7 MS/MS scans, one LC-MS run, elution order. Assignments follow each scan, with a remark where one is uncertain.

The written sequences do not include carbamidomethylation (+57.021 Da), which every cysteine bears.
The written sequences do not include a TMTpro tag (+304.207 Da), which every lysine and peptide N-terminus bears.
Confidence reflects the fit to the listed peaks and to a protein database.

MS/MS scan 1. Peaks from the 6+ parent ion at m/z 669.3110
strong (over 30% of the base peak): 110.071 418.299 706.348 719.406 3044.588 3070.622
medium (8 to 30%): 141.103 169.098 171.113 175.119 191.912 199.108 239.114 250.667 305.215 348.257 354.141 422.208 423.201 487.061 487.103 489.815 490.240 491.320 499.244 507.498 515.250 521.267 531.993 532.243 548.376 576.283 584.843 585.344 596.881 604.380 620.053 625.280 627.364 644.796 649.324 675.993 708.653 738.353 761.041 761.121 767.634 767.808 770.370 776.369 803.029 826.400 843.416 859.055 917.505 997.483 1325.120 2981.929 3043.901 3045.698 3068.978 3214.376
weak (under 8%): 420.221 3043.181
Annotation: 175.12 is y1 +R, 420.22 is y4 +SSA, 521.27 is y5 +T, 649.32 is y7 +GA, 706.35 is y8 +G, 843.42 is y9 +H, 422.21 is y9^2, 997.48 is y11 +PG, 499.24 is y11^2, 708.65 is y22^3, 418.30 is b1 +I, 604.38 is b2 +W, 719.41 is b3 +D, 917.51 is b5 +PT, 490.24 is y11-H2O^2, 576.28 is y13-H3PO4^2, 141.10 is internal PA-CO, 169.10 is internal PA, 171.11 is internal PT-CO, 199.11 is internal PT, 423.20 is internal TPSH, 110.07 is imm H, 305.22 is intact tag
Proposed sequence: IWDPTPSHT(+79.97)PAGAATPGRGDTPGHAT(+79.97)PGHGGATSSAR
Est. probability: 35%
Next best: IWDPTPS(+79.97)HTPAGAATPGRGDTPGHAT(+79.97)PGHGGATSSAR - 15%; IWDPTPSHTPAGAAT(+79.97)PGRGDTPGHAT(+79.97)PGHGGATSSAR - 15%; IWDPTPSHTPAGAATPGRGDT(+79.97)PGHAT(+79.97)PGHGGATSSAR - 15%
Too few site-determining ions to place the modification firmly.

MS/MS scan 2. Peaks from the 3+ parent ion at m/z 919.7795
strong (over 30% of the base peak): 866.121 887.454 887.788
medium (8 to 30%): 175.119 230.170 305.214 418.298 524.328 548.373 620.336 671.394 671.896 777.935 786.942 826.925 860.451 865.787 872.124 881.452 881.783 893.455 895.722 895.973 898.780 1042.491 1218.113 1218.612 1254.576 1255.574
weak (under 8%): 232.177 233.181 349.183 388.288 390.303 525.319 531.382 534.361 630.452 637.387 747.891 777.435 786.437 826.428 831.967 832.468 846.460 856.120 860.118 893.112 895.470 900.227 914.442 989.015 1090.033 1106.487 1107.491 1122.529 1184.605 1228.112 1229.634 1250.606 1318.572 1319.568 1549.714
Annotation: 175.12 is y1 +R, 349.18 is y3 +SS, 620.34 is y6 +ASI, 1106.49 is y10, 1318.57 is y12 +PD, 418.30 is b1 +I, 531.38 is b2 +L, 630.45 is b3 +V, 524.33 is b7^2, 826.43 is b12^2, 1042.49 is y10-CH4SO, 1254.58 is y12-CH4SO, 671.39 is b10-H3PO4^2, 777.44 is b12-H3PO4^2, 390.30 is a1, 305.21 is intact tag, 671.90 is b10-H3PO4^2 M+1, 826.93 is b12^2 M+1, 1107.49 is y10 M+1, 1255.57 is y12-CH4SO M+1, 1319.57 is y12 M+1
Proposed sequence: ILVSSSRPQS(+79.97)PDHM(+15.99)SDASISSR
Est. probability: 85%

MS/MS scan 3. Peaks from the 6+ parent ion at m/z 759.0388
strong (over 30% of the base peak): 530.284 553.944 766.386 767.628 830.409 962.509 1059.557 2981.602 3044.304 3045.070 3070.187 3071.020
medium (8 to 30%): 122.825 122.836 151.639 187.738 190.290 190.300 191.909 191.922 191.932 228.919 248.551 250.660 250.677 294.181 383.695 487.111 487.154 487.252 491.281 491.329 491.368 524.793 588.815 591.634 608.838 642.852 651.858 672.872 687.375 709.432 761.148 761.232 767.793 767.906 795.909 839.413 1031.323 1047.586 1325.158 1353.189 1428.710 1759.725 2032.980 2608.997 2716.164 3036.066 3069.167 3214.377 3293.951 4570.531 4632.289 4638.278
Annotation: 766.39 is y6, 383.70 is y6^2, 962.51 is y8 +PV, 1059.56 is y9 +P, 530.28 is y9^2, 1047.59 is b6, 651.86 is b9^2 +PAS, 687.38 is b10^2 +A, 795.91 is b12^2 +CG, 839.41 is b13^2 +S, 642.85 is b9-H2O^2, 830.41 is b13-H2O^2, 294.18 is internal VPP
Proposed sequence: RPHHSQPASACGSLS(+79.97)PASQTS(+79.97)PPSPPPPLVPPVPEDLHR
Est. probability: 10%
Next best: RPHHSQPASACGS(+79.97)LSPASQTS(+79.97)PPSPPPPLVPPVPEDLHR - 5%; RPHHSQPASACGS(+79.97)LS(+79.97)PASQTSPPSPPPPLVPPVPEDLHR - 5%; RPHHSQPASACGSLS(+79.97)PASQTSPPS(+79.97)PPPPLVPPVPEDLHR - 5%
Too few site-determining ions to place the modification firmly.

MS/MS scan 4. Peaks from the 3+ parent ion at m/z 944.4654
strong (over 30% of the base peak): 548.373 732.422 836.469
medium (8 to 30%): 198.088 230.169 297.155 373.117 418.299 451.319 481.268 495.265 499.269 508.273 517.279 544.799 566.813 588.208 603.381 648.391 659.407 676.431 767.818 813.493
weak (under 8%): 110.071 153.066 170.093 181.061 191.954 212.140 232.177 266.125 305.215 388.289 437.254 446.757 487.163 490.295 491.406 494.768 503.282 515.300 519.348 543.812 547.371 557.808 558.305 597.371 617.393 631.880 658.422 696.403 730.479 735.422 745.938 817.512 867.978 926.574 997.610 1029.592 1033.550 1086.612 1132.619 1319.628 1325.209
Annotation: 451.32 is y1 +K, 548.37 is y2 +P, 490.30 is b2 +AN, 603.38 is b3 +I, 732.42 is b4 +E, 1319.63 is b9, 617.39 is y3-H3PO4, 730.48 is y4-H3PO4, 817.51 is y5-H3PO4, 1029.59 is y7-H3PO4, 515.30 is y7-H3PO4^2, 1086.61 is y8-H3PO4, 543.81 is y8-H3PO4^2, 373.12 is internal PCD, 588.21 is internal PCDSQ, 305.22 is intact tag
Proposed sequence: ANIEPCDSQVQTGPDSLS(+79.97)PK
Est. probability: 98%

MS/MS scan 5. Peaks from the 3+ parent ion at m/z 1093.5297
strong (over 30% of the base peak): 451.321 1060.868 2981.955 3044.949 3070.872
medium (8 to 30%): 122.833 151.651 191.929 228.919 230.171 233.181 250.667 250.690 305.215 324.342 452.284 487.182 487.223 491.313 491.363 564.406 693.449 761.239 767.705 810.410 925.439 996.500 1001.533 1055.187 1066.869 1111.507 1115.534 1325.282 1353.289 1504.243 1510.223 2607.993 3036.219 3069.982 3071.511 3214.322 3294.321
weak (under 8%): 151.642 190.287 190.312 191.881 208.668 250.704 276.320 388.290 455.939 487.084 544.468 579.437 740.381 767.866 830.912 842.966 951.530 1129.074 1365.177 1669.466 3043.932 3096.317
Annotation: 451.32 is y1 +K, 564.41 is y2 +I, 693.45 is y3 +E, 951.53 is y5 +EE, 842.97 is y9^2, 452.28 is b1 +F, 810.41 is b4 +GWD, 925.44 is b5 +D, 1111.51 is b7 +AD, 1115.53 is b15-H3PO4^2, 1060.87 is p-H3PO4^3, 305.22 is intact tag
Proposed sequence: FGWDDADS(+79.97)SQTGEKDEEEIK
Est. probability: 45%
Next best: FGWDDADSS(+79.97)QTGEKDEEEIK - 35%; FGWDDADSSQT(+79.97)GEKDEEEIK - 10%
Too few site-determining ions to place the modification firmly.

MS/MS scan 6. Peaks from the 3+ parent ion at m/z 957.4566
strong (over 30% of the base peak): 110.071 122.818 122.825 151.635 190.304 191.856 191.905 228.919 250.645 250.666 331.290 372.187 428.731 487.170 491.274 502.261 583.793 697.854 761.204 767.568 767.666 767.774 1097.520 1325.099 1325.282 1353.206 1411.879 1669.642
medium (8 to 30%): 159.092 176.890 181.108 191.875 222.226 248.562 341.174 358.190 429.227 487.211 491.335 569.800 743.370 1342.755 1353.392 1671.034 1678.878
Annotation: 743.37 is b4, 372.19 is b4^2, 428.73 is b5^2 +L, 502.26 is b6^2 +F, 583.79 is b7^2 +Y, 697.85 is b9^2 +ID, 1097.52 is y10-H3PO4, 110.07 is imm H
Proposed sequence: DEGHLFYIDPAIPEENPS(+79.97)LSSR
Est. probability: 40%
Next best: DEGHLFYIDPAIPEENPSLS(+79.97)SR - 25%; DEGHLFYIDPAIPEENPSLSS(+79.97)R - 25%
Too few site-determining ions to place the modification firmly.

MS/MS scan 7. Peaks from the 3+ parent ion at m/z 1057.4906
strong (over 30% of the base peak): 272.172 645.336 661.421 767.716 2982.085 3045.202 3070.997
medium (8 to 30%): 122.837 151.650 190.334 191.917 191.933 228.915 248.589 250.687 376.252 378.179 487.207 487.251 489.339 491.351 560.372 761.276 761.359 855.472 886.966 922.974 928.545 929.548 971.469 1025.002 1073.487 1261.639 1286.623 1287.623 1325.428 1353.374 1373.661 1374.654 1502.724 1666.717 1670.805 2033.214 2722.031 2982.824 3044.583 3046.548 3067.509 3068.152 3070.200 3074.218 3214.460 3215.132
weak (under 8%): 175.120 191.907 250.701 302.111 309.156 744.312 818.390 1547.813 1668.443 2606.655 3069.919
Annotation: 175.12 is y1 +R, 272.17 is y2 +P, 645.34 is y5 +PFE, 855.47 is y7 +PL, 1286.62 is y11, 1373.66 is y12 +S, 376.25 is b1 +A, 489.34 is b2 +L, 560.37 is b3 +A, 661.42 is b4 +T, 928.55 is b7-H3PO4, 309.16 is internal PPN, 929.55 is b7-H3PO4 M+1, 1287.62 is y11 M+1, 1374.65 is y12 M+1
Proposed sequence: ALATPST(+79.97)PPNS(+79.97)PAQSPCSSPLPFEPR
Est. probability: 55%
Next best: ALATPS(+79.97)TPPNS(+79.97)PAQSPCSSPLPFEPR - 30%
Too few site-determining ions to place the modification firmly.

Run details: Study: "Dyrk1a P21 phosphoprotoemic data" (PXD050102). Species: Mus musculus. The study characterises knock-in mice carrying a human autism-linked Dyrk1a frameshift mutation (I48K) and tests whether early chronic lithium treatment rescues their phenotypes. Whole-brain phospho-proteomes were compared between wild-type and mutant mice, vehicle- or lithium-treated, at postnatal day 21. Only two fraction runs are deposited, so each run likely holds several conditions. Recorded for this sample: material: whole brain; time: postnatal day 21; extract: phosphopeptide immunoaffinity enrichment. Digestion enzyme: trypsin. These are HCD spectra acquired on Orbitrap Fusion.